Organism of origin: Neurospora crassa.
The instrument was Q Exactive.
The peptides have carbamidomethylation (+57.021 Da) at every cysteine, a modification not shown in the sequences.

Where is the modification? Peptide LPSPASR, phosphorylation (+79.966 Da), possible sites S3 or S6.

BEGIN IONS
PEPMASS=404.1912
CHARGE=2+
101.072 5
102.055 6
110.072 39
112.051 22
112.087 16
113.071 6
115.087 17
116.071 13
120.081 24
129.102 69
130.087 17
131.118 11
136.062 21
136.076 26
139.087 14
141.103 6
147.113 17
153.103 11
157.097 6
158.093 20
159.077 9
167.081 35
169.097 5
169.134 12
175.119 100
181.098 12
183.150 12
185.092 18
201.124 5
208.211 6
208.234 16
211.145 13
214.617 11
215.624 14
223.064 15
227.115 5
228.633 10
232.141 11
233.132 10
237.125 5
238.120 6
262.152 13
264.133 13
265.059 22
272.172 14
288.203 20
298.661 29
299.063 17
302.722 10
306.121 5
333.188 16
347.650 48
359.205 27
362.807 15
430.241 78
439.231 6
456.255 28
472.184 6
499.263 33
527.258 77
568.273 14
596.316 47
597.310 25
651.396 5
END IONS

S3 is the site: LPS[+79.9663]PASR. Placement on S3 fits y4^2 at 215.624, y3 at 333.188 and y4 at 430.241; placement on S6 does not.

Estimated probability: 99%
Peak annotations: 175.119 y1, 262.152 y2, 333.188 y3, 430.241 y4, 215.624 y4^2, 347.650 y6^2, 211.145 b2, 158.093 y1-17, 499.263 y5-98, 596.316 y6-98, 298.661 y6-98^2, 183.150 a2, 112.087 Imm-R-17, 597.310 y6-98 isotope